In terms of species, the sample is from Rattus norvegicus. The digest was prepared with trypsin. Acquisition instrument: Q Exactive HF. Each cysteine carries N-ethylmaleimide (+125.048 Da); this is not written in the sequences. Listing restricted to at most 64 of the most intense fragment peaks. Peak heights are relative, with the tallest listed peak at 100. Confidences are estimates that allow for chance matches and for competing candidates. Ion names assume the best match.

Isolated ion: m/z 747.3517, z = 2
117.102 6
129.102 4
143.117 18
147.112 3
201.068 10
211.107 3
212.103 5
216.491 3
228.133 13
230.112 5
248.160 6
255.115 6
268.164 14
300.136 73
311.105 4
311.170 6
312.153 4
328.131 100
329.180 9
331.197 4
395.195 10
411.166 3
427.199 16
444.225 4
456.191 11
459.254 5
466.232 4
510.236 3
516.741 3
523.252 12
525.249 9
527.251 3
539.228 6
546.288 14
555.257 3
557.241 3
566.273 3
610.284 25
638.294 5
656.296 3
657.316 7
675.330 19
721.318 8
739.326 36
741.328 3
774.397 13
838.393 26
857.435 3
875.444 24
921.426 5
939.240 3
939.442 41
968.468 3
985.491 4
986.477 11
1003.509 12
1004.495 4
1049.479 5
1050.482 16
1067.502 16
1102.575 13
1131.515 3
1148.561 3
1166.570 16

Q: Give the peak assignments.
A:
129.102  y1-H2O+
147.112  y1+
212.103  internal-QT-H2O
228.133  internal-VQ
230.112  internal-QT
248.160  y2+
300.136  a2+
311.170  internal-VQT-H2O
328.131  b2+
329.180  internal-VQT
331.197  y3-CH4SO+
395.195  y3+
427.199  b3+
456.191  internal-CVQ
459.254  y5-CH4SO+
466.232  y4+
523.252  y5+
525.249  y10-H2O++
546.288  y6-CH4SO+
555.257  b4+
610.284  y6+
638.294  b5-H2O+
675.330  y7-CH4SO+
721.318  y7-H2O+
739.326  y7+
774.397  y8-CH4SO+
838.393  y8+
875.444  y9-CH4SO+
921.426  y9-H2O+
939.442  y9+
1050.482  y10-NH3+
1067.502  y10+
1102.575  y11-CH4SO+
1148.561  y11-H2O+
1166.570  y11+

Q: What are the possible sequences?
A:
- VCVQTVESGAM[+15.9949]TK | 99%

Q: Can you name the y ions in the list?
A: y1, y2, y3, y4, y5, y6, y7, y8, y9, y10 and y11.

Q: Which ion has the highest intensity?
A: The peak at m/z 328.131 is the ion b2+, which here means the first 2 residues (VC), charge 1+.

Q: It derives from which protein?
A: Isocitrate dehydrogenase [NADP], mitochondrial (Idh2, P56574), residues 401 to 413 (shared; other genes: 1).

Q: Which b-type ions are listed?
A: b2, b3 and b4.